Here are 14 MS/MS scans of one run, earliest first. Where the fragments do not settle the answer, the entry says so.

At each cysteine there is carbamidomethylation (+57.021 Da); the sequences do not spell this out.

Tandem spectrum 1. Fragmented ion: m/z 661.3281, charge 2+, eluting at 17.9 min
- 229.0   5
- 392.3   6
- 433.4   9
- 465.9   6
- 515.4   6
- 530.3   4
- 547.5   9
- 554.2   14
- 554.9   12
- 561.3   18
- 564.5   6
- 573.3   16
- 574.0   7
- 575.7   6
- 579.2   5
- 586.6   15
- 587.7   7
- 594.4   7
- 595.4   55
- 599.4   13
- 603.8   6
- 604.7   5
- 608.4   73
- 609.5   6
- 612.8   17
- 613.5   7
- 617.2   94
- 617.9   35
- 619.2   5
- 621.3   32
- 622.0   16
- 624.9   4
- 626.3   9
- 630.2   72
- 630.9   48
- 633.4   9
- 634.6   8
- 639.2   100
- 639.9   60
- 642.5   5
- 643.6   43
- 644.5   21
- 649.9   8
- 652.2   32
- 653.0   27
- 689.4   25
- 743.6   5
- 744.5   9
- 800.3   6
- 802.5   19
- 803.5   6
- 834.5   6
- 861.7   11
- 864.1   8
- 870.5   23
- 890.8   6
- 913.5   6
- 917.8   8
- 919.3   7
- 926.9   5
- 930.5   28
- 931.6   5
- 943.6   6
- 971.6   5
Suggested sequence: NGGYQIQQAQSK
Match confidence: 95%
Theoretical neutral mass: 1320.6422 Da
Protein match: DeoR family regulatory protein (NWMN_2213, A0A0H3KA23)
Measured neutral mass: 1320.642 Da
Order not shown by the fragments: N1-G3, A9-K12
Peaks accounted for:
- 433.4: y_4
- 561.3: y_5
- 689.4: y_6
- 802.5: y_7
- 930.5: y_8
- 465.9: y_8++
- 547.5: y_9++
- 229.0: b_3
- 392.3: b_4
- 633.4: b_6
- 913.5: y_8-NH3
- 652.2: precursor-H2O++
- 803.5: y_7 isotope
- 931.6: y_8 isotope

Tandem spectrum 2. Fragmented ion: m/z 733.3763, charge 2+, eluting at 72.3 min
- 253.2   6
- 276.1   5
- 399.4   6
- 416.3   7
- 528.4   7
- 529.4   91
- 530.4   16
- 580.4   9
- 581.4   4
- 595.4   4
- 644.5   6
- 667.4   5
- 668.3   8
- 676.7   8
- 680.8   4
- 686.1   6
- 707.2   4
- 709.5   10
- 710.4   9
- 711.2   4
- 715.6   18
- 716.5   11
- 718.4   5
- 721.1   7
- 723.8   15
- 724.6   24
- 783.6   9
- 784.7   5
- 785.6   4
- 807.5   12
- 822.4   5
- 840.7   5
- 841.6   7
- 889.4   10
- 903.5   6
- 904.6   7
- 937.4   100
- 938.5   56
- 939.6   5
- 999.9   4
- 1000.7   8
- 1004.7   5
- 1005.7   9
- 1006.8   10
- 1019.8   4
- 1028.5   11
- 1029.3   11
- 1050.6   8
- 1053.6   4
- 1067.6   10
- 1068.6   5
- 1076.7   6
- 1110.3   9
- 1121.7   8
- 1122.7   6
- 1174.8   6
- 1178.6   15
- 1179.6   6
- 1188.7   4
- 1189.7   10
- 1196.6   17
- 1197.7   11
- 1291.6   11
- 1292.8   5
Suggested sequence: LREEMYDIAGLR
Match confidence: 99%
Theoretical neutral mass: 1464.7395 Da
Protein match: GTP diphosphokinase (NWMN_0876, A0A0H3KBW0)
Measured neutral mass: 1464.738 Da
Order not shown by the fragments: L1-R2
Peaks accounted for:
- 416.3: y_4
- 529.4: y_5
- 644.5: y_6
- 807.5: y_7
- 938.5: y_8
- 1067.6: y_9
- 1196.6: y_10
- 528.4: b_4
- 822.4: b_6
- 937.4: b_7
- 1050.6: b_8
- 1121.7: b_9
- 1178.6: b_10
- 1291.6: b_11
- 253.2: b_2-NH3
- 724.6: precursor-H2O++
- 530.4: y_5 isotope
- 939.6: y_8 isotope
- 1068.6: y_9 isotope
- 1122.7: b_9 isotope
- 1197.7: y_10 isotope
- 1292.8: b_11 isotope

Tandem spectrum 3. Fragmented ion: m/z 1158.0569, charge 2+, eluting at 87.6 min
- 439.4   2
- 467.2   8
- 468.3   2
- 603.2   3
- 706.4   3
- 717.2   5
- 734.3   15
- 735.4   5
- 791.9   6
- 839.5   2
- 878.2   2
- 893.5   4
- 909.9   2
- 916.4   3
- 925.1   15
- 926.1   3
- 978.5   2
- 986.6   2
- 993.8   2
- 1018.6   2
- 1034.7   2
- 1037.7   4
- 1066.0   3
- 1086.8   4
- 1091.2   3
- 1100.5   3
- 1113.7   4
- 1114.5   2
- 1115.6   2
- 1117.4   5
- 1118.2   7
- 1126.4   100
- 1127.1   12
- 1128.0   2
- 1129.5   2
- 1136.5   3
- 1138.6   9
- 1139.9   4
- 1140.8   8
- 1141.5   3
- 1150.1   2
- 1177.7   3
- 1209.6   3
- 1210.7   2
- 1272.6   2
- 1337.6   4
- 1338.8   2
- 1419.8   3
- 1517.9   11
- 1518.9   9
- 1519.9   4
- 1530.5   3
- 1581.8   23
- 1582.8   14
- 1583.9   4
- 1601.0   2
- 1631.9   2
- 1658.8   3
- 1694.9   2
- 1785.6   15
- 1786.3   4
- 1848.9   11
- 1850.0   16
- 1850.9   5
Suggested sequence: ANSGHPGLPM[Oxidation]GAAPMAYTLWTR
Match confidence: 90%
Theoretical neutral mass: 2314.0987 Da
Protein match: Transketolase (tkt, P66962)
Measured neutral mass: 2314.099 Da
Order not shown by the fragments: A1-H5, P6-G7, P9-M10, G11-A12, P14-A16, Y17-R22
Peaks accounted for:
- 839.5: y_6
- 1138.6: y_9
- 1209.6: y_10
- 1337.6: y_12
- 1581.8: y_14
- 1694.9: y_15
- 1848.9: y_17
- 925.1: y_17++
- 467.2: b_5
- 734.3: b_8
- 978.5: b_10
- 1177.7: b_13
- 893.5: y_7-NH3
- 603.2: b_7-H2O
- 717.2: b_8-NH3
- 439.4: a_5
- 706.4: a_8
- 468.3: b_5 isotope
- 735.4: b_8 isotope
- 1210.7: y_10 isotope
- 1338.8: y_12 isotope
- 1582.8: y_14 isotope

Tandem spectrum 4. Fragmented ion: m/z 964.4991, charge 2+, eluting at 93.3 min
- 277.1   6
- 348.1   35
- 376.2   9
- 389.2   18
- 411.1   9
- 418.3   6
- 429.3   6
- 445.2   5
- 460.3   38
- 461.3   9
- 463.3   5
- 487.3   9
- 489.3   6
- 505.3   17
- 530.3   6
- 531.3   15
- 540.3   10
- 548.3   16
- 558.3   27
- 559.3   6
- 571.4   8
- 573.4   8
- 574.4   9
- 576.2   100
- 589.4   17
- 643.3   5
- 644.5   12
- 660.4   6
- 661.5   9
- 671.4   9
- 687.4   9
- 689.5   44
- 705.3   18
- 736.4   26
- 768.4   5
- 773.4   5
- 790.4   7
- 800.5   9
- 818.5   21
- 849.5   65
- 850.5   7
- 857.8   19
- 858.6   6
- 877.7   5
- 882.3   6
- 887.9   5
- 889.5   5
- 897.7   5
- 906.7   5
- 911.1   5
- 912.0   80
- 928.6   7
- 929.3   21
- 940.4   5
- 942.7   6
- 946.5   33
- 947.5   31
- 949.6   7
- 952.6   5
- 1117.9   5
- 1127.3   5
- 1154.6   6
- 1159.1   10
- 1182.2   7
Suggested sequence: no peptide assigned
Measured neutral mass: 1926.984 Da

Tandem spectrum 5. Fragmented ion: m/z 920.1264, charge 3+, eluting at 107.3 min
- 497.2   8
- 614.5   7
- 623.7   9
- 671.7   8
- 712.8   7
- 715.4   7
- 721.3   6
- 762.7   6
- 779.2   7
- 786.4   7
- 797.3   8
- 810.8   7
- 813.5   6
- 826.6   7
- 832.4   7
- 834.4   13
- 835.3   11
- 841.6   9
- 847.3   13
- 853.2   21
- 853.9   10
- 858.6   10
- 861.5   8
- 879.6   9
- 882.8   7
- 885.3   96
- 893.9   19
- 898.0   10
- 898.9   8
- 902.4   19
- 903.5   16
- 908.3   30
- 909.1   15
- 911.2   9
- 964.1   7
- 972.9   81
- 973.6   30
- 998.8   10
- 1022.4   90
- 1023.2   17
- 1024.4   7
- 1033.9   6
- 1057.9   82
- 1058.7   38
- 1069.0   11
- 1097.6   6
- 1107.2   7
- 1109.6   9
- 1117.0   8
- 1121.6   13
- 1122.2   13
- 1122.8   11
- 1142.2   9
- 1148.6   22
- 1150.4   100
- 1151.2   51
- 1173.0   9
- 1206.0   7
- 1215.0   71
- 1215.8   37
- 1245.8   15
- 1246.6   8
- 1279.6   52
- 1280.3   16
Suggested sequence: no reliable match
Measured neutral mass: 2757.357 Da

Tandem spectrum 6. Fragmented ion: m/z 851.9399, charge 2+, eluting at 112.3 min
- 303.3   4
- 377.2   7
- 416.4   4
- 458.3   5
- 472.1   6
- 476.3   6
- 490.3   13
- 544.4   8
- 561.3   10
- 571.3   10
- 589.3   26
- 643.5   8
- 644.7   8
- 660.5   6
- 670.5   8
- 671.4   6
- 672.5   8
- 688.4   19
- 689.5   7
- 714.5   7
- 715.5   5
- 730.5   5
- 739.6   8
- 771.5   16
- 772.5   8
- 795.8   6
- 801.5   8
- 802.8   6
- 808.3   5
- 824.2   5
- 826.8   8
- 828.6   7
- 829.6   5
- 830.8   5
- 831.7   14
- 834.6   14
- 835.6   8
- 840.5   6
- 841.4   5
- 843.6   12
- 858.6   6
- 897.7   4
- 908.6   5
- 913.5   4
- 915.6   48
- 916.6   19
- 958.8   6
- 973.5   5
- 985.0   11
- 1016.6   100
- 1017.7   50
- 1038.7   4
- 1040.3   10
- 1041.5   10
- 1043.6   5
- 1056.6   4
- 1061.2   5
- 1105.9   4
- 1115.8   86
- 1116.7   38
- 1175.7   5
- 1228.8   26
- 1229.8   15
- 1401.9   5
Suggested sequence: no reliable match
Measured neutral mass: 1701.865 Da

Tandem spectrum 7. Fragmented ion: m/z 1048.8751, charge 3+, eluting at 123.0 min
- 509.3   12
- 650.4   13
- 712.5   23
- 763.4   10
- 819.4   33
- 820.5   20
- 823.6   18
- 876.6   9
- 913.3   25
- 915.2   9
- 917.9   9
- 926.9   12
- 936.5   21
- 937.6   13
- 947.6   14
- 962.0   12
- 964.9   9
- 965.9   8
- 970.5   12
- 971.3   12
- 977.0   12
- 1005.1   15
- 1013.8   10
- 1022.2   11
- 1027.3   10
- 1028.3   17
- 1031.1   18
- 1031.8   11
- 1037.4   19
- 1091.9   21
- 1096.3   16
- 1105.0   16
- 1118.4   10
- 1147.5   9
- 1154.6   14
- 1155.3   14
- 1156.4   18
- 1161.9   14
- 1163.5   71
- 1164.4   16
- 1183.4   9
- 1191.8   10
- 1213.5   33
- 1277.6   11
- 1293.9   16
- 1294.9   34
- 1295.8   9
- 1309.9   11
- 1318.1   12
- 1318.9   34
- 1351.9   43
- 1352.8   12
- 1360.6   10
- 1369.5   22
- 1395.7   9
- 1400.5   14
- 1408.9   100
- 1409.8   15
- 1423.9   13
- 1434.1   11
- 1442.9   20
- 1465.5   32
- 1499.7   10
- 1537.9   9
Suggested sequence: no reliable match
Measured neutral mass: 3143.603 Da

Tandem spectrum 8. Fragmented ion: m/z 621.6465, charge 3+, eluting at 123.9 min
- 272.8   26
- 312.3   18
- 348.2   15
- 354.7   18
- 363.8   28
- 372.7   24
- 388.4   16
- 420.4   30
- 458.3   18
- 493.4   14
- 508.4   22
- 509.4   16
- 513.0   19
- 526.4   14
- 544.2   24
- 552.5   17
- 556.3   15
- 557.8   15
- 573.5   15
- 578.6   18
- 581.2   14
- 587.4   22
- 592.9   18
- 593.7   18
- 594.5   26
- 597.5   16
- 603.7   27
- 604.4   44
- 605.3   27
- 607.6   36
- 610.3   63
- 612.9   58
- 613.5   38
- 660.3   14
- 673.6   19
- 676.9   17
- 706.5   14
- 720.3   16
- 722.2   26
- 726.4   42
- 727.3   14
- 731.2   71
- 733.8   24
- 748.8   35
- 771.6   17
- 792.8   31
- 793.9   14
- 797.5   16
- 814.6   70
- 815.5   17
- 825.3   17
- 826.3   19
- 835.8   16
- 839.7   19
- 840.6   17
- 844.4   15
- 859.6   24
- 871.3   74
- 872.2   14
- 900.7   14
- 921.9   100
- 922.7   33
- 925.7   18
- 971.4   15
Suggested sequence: no confident match
Measured neutral mass: 1861.918 Da

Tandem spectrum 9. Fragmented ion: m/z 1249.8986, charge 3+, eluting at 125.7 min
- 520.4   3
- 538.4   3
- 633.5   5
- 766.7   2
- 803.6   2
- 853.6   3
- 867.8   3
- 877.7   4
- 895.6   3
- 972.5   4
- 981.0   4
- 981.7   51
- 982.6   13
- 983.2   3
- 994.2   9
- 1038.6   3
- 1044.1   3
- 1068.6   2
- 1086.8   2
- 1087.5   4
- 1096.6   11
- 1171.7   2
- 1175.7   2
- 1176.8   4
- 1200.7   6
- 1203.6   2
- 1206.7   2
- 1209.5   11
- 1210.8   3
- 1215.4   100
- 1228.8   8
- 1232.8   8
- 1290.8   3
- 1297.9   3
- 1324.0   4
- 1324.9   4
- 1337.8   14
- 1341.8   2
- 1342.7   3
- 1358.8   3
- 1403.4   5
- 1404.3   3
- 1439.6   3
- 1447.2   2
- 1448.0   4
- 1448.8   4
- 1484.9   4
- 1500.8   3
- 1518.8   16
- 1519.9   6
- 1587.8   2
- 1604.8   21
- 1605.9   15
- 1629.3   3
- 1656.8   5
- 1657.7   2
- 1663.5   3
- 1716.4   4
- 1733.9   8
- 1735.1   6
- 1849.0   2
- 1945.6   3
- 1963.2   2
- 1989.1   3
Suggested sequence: not identified
Measured neutral mass: 3746.674 Da

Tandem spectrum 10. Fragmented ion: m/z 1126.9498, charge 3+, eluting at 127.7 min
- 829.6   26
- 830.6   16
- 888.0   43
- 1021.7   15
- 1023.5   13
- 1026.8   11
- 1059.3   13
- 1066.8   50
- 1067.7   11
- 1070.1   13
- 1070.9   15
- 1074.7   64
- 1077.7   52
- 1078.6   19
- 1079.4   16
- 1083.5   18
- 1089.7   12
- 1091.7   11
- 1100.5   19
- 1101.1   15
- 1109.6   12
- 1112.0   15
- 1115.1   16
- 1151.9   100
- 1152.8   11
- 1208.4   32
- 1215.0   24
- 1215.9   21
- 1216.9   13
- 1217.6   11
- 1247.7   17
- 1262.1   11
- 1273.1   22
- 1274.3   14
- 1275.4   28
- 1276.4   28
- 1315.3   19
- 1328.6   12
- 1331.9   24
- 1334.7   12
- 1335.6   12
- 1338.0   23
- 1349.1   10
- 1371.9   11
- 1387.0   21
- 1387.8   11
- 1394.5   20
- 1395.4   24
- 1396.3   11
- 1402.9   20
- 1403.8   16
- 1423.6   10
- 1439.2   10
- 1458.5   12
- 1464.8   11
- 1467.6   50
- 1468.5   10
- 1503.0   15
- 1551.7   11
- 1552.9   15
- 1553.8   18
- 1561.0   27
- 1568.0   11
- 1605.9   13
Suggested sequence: LGFKEMEEIGLSTGLPLVLHGGTGIPTKDIQK
Match confidence: 90%
Theoretical neutral mass: 3377.8269 Da
Protein match: Fructose-bisphosphate aldolase (fba, P67477)
Measured neutral mass: 3377.828 Da
Order not shown by the fragments: L1-K4, M6-E7, G10-L11, T13-L15, P16-V18, L19-H20, G22-I25, P26-K28, D29-I30, Q31-K32
Peaks accounted for:
- 829.6: y_7
- 1215.0: y_12
- 1464.8: y_14
- 888.0: y_17++
- 1023.5: y_20++
- 1066.8: y_21++
- 1151.9: y_23++
- 1208.4: y_24++
- 1273.1: y_25++
- 1402.9: y_27++
- 1467.6: y_28++
- 1077.7: b_9
- 1247.7: b_11
- 1605.9: b_15
- 1112.0: b_21++
- 1439.2: b_28++
- 1552.9: b_30++
- 830.6: y_7 isotope
- 1078.6: b_9 isotope
- 1215.9: y_12 isotope

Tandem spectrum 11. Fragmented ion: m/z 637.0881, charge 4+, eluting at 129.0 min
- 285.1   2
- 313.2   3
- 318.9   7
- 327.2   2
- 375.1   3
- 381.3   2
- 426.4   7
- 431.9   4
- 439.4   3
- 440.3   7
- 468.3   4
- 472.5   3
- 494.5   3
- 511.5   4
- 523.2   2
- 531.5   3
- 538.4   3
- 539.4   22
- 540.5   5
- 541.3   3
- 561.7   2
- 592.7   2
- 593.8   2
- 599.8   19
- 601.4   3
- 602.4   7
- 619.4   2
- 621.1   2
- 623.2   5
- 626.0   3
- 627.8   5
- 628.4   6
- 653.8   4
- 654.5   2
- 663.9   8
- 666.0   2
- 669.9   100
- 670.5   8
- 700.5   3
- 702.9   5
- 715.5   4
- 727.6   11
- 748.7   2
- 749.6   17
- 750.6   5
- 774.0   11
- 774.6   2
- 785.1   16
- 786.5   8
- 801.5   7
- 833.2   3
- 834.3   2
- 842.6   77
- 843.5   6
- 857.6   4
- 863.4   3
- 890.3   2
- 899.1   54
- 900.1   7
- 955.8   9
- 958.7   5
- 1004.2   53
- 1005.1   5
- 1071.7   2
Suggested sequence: ILAAAVPLLDDFDIELTEAHHNK
Match confidence: 90%
Theoretical neutral mass: 2544.3224 Da
Protein match: 4-hydroxy-tetrahydrodipicolinate reductase (dapB, A6QGU7)
Measured neutral mass: 2544.323 Da
Order not shown by the fragments: D13-K23
Peaks accounted for:
- 653.8: y_11++
- 727.6: y_12++
- 785.1: y_13++
- 842.6: y_14++
- 899.1: y_15++
- 599.8: y_15+++
- 955.8: y_16++
- 1004.2: y_17++
- 669.9: y_17+++
- 774.0: y_21+++
- 440.3: b_5
- 539.4: b_6
- 749.6: b_8
- 381.3: y_3-NH3
- 540.5: b_6 isotope
- 750.6: b_8 isotope

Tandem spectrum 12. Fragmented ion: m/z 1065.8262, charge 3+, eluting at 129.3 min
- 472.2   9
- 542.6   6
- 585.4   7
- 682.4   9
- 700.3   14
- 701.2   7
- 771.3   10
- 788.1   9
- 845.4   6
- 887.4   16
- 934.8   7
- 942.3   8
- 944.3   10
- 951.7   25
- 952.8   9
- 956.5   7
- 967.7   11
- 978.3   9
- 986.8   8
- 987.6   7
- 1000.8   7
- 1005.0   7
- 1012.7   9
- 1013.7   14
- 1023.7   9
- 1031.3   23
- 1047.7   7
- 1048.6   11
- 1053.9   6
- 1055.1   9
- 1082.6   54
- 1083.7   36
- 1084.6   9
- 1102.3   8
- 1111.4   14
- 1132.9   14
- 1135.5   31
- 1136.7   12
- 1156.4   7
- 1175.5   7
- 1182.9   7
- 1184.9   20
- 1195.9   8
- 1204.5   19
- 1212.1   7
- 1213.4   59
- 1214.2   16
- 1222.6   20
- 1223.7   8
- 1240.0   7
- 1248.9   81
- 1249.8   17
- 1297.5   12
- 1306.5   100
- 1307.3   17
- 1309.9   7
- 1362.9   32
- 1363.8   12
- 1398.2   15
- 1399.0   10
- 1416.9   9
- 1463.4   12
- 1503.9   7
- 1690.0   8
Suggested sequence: no peptide assigned
Measured neutral mass: 3194.457 Da

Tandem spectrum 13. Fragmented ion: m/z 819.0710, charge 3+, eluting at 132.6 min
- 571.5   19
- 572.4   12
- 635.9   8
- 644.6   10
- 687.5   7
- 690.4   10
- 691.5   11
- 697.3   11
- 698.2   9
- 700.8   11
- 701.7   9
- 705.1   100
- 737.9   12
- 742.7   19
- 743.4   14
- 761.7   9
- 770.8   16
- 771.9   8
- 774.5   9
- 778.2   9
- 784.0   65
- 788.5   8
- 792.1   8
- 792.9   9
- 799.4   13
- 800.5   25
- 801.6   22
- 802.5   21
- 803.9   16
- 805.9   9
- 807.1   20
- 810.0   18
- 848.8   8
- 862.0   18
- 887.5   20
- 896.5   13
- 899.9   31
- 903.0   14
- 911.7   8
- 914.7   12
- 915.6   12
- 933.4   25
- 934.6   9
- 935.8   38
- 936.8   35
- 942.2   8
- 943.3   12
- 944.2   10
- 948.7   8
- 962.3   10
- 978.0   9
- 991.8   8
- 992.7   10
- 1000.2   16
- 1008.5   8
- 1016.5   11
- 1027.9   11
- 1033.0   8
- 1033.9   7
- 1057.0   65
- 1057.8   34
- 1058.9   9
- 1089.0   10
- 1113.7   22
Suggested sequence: unassigned
Measured neutral mass: 2454.191 Da

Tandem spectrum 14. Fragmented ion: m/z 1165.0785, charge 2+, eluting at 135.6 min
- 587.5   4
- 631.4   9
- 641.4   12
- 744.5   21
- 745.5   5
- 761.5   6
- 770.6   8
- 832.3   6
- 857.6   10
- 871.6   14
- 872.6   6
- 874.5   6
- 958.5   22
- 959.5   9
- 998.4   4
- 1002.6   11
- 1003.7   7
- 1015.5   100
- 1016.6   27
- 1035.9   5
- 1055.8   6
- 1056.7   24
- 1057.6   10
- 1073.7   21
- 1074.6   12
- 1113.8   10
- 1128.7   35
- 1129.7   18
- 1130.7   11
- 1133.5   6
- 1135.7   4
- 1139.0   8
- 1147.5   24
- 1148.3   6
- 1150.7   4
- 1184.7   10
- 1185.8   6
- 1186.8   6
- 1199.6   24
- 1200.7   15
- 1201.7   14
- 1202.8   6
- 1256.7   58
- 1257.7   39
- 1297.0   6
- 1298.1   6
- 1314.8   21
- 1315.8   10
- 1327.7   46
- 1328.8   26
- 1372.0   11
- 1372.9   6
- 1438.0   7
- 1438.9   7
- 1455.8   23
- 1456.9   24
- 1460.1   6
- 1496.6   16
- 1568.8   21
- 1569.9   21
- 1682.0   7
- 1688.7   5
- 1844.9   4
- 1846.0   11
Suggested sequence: QLQDYLLQAGALGSTEFTSMR
Match confidence: 99%
Theoretical neutral mass: 2328.1420 Da
Protein match: YhaN AAA domain-containing protein (NWMN_1735, A0A0H3K8Z9)
Measured neutral mass: 2328.142 Da
Order not shown by the fragments: Q1-D4, F17-R21
Peaks accounted for:
- 641.4: y_5
- 770.6: y_6
- 871.6: y_7
- 958.5: y_8
- 1015.5: y_9
- 1128.7: y_10
- 1199.6: y_11
- 1256.7: y_12
- 1327.7: y_13
- 1455.8: y_14
- 1568.8: y_15
- 1682.0: y_16
- 1844.9: y_17
- 761.5: b_6
- 874.5: b_7
- 1002.6: b_8
- 1073.7: b_9
- 1314.8: b_12
- 998.4: y_9-NH3
- 631.4: b_5-NH3
- 744.5: b_6-NH3
- 857.6: b_7-NH3
- 1055.8: b_9-H2O
- 1056.7: b_9-NH3
- 1184.7: b_11-NH3
- 745.5: b_6-NH3 isotope
- 872.6: y_7 isotope
- 959.5: y_8 isotope
- 1003.7: b_8 isotope
- 1016.6: y_9 isotope
- 1057.6: b_9-NH3 isotope
- 1074.6: b_9 isotope
- 1129.7: y_10 isotope
- 1185.8: b_11-NH3 isotope
- 1200.7: y_11 isotope
- 1257.7: y_12 isotope
- 1315.8: b_12 isotope
- 1328.8: y_13 isotope
- 1456.9: y_14 isotope
- 1569.9: y_15 isotope

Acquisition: Species of origin: Staphylococcus aureus subsp. aureus str. Newman. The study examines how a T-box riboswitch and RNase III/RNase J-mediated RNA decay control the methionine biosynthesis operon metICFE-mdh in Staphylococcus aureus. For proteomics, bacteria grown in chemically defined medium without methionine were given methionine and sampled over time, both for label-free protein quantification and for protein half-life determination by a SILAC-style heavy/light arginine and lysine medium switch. Sample conditions: strain: Newman; material: cells; medium: chemically defined medium without methionine; treatment: methionine addition after methionine deprivation; dose: 10 mM methionine; time: 240 min after methionine addition; method: Orbitrap Elite, label-free. The proteins underwent trypsin digestion. Acquired with CID fragmentation. Low-resolution MS/MS; allow 0.5 m/z on fragment masses.